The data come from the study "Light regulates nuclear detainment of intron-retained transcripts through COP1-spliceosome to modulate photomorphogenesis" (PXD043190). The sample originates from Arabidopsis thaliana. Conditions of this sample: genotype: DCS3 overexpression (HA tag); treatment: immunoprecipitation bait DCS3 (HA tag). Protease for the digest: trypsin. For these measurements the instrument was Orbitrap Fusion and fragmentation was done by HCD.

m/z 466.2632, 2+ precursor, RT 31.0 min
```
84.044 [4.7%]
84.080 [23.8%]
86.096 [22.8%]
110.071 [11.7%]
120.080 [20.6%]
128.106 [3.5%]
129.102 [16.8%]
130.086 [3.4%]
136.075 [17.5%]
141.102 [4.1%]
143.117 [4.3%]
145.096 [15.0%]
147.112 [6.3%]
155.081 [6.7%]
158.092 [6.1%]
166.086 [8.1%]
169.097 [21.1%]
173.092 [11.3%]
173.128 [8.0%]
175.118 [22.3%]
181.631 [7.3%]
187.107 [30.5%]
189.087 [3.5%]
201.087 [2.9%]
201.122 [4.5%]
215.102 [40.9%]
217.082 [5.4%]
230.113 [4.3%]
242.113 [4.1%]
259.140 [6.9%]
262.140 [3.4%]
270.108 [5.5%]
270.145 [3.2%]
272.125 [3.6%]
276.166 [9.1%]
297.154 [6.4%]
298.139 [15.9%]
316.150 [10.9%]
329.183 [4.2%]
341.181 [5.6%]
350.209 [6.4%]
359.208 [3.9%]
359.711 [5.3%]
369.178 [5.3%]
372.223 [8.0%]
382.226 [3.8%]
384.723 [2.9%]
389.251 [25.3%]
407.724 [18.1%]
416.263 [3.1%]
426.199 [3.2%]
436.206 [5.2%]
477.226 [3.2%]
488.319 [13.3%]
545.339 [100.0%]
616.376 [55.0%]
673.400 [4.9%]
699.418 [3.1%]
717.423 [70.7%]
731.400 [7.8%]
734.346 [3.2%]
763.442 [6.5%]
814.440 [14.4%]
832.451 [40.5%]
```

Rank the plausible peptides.
1. VDTAGVITR - 0.99

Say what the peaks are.
| m/z | ion |
|---|---|
| 86.096 | imm(L/I) |
| 145.096 | internal-TA-CO |
| 155.081 | internal-TA-H2O |
| 158.092 | y1-NH3 |
| 173.092 | internal-TA |
| 175.118 | y1 |
| 187.107 | a2 |
| 189.087 | internal-DT-CO |
| 215.102 | b2 |
| 217.082 | internal-DT |
| 230.113 | internal-TAG |
| 259.140 | y2-NH3 |
| 276.166 | y2 |
| 298.139 | b3-H2O |
| 316.150 | b3 |
| 329.183 | internal-TAGV |
| 350.209 | y7-H2O^2 |
| 369.178 | b4-H2O |
| 372.223 | y3-NH3 |
| 389.251 | y3 |
| 407.724 | y8-H2O^2 |
| 426.199 | b5-H2O |
| 488.319 | y4 |
| 545.339 | y5 |
| 616.376 | y6 |
| 699.418 | y7-H2O |
| 717.423 | y7 |
| 814.440 | y8-H2O |
| 832.451 | y8 |

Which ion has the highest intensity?
Assignment for m/z 545.339: y5, i.e. the last 5 residues (GVITR), charge 1+.

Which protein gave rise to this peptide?
Paired amphipathic helix protein Sin3-like 3 (SNL3, O48686), residues 48 to 56 (shared; other genes: 4).

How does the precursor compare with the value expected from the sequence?
Expected m/z 466.2640; deviation -1.7 ppm.

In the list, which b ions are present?
b2 and b3.